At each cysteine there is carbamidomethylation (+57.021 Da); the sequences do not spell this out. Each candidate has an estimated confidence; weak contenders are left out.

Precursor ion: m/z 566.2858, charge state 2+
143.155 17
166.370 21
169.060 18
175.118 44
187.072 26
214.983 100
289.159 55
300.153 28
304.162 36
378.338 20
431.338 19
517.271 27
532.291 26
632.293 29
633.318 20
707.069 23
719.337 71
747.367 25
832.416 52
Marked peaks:
mz,ion
175.118,y1
289.159,y2
517.271,y4
632.293,y5
719.337,y6
832.416,y7
187.072,b2
300.153,b3
169.060,b2-18
Best candidate: EGLLSDIDNR
Confidence: 99%
Lower-ranked matches: none close
PTMs: none
Chemical formula: C46H78N14O19
Monoisotopic mass: 1130.5568 Da
Precursor mass error: +0.2 ppm
Bond coverage: 7 of 9
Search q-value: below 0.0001
Protein's organism: Mycobacterium tuberculosis
Observed mass: 1130.557 Da
Stretches of unproven order: E1-G2, I7-D8

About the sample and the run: The material is from Mycobacterium tuberculosis. Sample conditions: material: cells; medium: Middlebrook 7H9 with OADC; extract: whole-cell lysate, in-gel trypsin digest. Digestion: trypsin. Recorded on Q Exactive.